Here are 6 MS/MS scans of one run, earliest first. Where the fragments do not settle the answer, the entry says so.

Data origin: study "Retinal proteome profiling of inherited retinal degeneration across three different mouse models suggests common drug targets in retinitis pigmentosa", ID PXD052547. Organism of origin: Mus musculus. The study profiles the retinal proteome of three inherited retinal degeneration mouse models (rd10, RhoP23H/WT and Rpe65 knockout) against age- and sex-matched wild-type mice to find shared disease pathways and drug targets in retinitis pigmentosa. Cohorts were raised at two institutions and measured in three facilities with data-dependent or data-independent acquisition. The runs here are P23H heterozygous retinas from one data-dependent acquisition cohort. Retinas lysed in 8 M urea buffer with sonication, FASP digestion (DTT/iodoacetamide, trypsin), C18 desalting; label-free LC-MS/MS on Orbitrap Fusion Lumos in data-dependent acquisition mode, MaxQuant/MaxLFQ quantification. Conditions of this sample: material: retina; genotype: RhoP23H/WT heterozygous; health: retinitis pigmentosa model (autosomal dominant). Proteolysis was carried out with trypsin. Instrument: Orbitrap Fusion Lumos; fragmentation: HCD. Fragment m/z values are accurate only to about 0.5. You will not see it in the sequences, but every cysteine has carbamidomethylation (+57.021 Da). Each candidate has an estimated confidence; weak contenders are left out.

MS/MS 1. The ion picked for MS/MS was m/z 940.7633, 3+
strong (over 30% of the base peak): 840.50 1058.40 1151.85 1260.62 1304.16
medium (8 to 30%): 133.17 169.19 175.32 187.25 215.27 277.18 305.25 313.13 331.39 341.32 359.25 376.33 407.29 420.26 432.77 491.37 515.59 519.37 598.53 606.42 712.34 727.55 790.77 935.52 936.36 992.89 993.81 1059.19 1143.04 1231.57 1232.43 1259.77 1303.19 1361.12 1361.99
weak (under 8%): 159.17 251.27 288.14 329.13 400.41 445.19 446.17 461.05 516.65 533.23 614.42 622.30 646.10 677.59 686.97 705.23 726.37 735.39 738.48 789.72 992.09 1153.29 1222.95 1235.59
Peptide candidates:
1. VDSGCWMLYERPN(deam)YQGHQYFLR 40%
2. VDSGCWMLYERPNYQGHQ(deam)YFLR 35%
3. VDSGCWMLYERPNYQ(deam)GHQYFLR 20%
The site of the modification is ambiguous.
Peaks accounted for, assuming the first:
159.17 immonium W
175.32 y1
187.25 a2
215.27 b2
288.14 y2
359.25 b4
461.05 y7 2+
519.37 b5
598.53 y4
606.42 y9 2+
705.23 b6
712.34 y11 2+
726.37 y5
790.77 y12 2+
840.50 y19 3+
936.36 y14 2+
992.89 y15 2+
1058.40 y16 2+
1151.85 y17 2+
1231.57 y18 2+
1361.12 y21 2+

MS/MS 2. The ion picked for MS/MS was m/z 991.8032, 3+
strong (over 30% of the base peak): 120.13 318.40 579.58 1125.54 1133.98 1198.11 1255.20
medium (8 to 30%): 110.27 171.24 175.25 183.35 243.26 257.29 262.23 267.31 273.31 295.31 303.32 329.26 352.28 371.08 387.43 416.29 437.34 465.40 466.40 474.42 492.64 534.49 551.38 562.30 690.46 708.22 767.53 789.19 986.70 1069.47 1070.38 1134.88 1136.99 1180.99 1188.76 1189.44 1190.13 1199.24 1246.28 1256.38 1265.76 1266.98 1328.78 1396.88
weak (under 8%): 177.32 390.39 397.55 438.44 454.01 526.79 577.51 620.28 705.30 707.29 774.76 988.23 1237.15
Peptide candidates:
1. IGFFNQQ(deam)YAEQLHMEETPTEYLQR 80%
2. IGFFNQQYAEQ(deam)LHMEETPTEYLQR 5%
3. IGFFNQ(deam)QYAEQLHMEETPTEYLQR 5%
The site of the modification is ambiguous.
Protein: ATP-binding cassette sub-family F member 1 (Abcf1, Q6P542)
Peaks accounted for, assuming the first:
110.27 immonium H
120.13 immonium F
171.24 b2
175.25 y1
303.32 y2
318.40 b3
416.29 y3
454.01 y7 2+
465.40 b4
551.38 a5
562.30 b5-NH3 or y4-NH3
579.58 y4 or b5
690.46 b6-NH3 or y5-H2O
707.29 b6
767.53 y12 2+
988.23 y16 2+
1069.47 y17 2+
1133.98 b19 2+ or y18 2+
1198.11 y19 2+ or b20 2+
1246.28 y20-H2O 2+
1255.20 y20 2+
1265.76 y10
1328.78 y21 2+
1396.88 y11

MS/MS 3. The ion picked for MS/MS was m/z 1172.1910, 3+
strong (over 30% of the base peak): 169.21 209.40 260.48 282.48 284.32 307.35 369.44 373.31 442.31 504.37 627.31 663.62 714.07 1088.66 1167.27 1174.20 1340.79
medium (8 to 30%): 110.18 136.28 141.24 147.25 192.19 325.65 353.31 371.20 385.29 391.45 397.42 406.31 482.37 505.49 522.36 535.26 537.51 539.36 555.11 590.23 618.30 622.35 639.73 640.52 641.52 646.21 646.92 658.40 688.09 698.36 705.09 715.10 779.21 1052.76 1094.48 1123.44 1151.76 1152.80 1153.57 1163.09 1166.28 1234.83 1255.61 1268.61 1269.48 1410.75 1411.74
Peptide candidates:
1. AHCLSEVEHDTM(ox)PADLPAIAADFVEDQEVCK selected as M+1 80%
Peaks accounted for:
110.18 immonium H
147.25 y1
209.40 b2
307.35 y2
369.44 b3
406.31 y3
482.37 b4
535.26 y4
590.23 b10 2+
663.62 y5
698.36 b6
714.07 b12 2+
1052.76 b19 2+
1166.28 p-H2O 3+
1268.61 y10
1410.75 y12

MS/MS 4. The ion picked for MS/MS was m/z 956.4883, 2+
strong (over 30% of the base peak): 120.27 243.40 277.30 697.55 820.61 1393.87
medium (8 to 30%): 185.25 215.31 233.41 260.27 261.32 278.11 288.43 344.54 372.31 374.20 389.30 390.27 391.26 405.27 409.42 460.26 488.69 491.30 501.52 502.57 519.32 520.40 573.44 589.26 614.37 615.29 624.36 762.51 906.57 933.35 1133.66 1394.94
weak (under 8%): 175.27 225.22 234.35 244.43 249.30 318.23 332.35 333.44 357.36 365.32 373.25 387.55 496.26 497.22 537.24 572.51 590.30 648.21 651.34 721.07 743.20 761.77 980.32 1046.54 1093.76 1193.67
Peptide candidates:
1. ELFEPYGAVYQIN(deam)VLR 45%
2. ELFEPYGAVYQ(deam)INVLR 40%
The site of the modification is ambiguous.
Protein: CUGBP Elav-like family member 2 (Celf2, Q9Z0H4)
Peaks accounted for, assuming the first:
120.27 immonium F
175.27 y1
215.31 a2
225.22 b2-H2O
243.40 b2
288.43 y2
372.31 b3-H2O
387.55 y3
390.27 b3
491.30 a4
519.32 b4
520.40 b4 13C
697.55 y12 2+
906.57 y7
1133.66 y10
1393.87 y12
1394.94 y12 13C

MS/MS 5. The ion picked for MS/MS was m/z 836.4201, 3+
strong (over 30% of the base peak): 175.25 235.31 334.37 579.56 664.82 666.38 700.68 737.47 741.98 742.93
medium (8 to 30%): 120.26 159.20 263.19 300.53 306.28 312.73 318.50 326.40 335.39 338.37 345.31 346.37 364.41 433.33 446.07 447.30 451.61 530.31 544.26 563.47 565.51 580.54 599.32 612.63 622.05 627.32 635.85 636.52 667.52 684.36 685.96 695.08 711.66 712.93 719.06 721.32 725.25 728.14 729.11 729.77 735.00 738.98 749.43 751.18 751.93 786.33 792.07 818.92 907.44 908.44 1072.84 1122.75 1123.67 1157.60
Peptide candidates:
1. FWLADCHQVLETVGLASQLYR selected as M+1 65%
2. FWLADCHQ(deam)VLETVGLASQLYR 15%
Peaks accounted for, assuming the first:
120.26 immonium F
159.20 immonium W
175.25 y1
306.28 a2
334.37 b2
338.37 y2
433.33 y3-H2O
447.30 b3
579.56 y4
580.54 y4 13C
635.85 b10 2+
666.38 y5
667.52 y5 13C
700.68 b11 2+
725.25 y13 2+ or y19 3+
737.47 y6
741.98 b12-H2O 2+
751.18 b12 2+
907.44 y8
908.44 y8 13C
1157.60 b9

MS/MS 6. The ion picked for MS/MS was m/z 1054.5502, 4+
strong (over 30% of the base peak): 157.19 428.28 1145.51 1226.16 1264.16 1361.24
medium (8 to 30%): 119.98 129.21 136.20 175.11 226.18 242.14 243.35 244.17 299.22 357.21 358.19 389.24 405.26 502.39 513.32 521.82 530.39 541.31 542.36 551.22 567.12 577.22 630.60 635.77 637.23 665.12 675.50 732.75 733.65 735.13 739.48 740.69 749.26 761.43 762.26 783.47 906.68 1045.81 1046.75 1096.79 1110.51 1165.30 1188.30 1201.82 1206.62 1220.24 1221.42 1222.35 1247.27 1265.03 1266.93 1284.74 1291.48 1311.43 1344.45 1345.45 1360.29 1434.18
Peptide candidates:
1. ALNEINQFYQKFPQ(deam)YLQYLYQGPIVLNPWDQVKR 45%
2. ALNEINQFYQKFPQYLQYLYQGPIVLNPWDQVKR selected as M+1 20%
3. ALNEINQFYQKFPQYLQ(deam)YLYQGPIVLNPWDQVKR 10%
4. ALNEINQFYQKFPQYLQYLYQ(deam)GPIVLNPWDQVKR 5%
Protein: Alpha-S2-casein (CSN1S2, P02663)
Peaks accounted for, assuming the first:
119.98 immonium F
136.20 immonium Y
157.19 a2 or y1-H2O
175.11 y1
299.22 b3
428.28 b4
513.32 y4-NH3 or a5
521.82 y8 2+
530.39 y4
541.31 b5
675.50 b11 2+
749.26 b12 2+
761.43 y13 2+
783.47 b7
1145.51 b18 2+
1247.27 y20 2+
1360.29 y22 2+
1434.18 y23 2+